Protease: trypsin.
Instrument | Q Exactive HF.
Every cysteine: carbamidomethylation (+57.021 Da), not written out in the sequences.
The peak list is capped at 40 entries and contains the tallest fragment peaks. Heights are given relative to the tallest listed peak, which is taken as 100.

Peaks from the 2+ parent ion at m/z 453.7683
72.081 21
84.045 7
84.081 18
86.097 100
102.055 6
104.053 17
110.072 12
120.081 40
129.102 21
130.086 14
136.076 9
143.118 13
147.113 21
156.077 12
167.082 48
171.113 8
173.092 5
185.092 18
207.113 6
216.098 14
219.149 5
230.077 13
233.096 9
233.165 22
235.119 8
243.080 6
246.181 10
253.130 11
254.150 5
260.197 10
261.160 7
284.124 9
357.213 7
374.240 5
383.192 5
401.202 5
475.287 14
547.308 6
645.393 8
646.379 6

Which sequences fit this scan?
IFVATEVK
Chance of being right: 98%

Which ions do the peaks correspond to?
- 147.11: y1 +K
- 246.18: y2 +V
- 547.31: y5 +ATE
- 646.38: y6 +V
- 261.16: b2 +IF
- 129.10: y1-H2O
- 130.09: y1-NH3
- 357.21: y3-H2O
- 233.17: a2
- 143.12: internal VA-CO
- 171.11: internal VA
- 173.09: internal AT
- 401.20: internal VATE
- 72.08: imm(V)
- 84.05: imm(E-H2O)
- 84.08: imm(K-NH3)
- 86.10: imm(L/I)
- 102.06: imm(E)
- 120.08: imm(F)

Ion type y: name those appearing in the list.
y1, y2, y5 and y6.

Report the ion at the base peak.
It is imm(L/I) at m/z 86.097: the immonium ion of leucine or isoleucine.

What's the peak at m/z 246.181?
The signal at m/z 246.181 corresponds to y2, namely the last 2 residues (VK), charge 1+.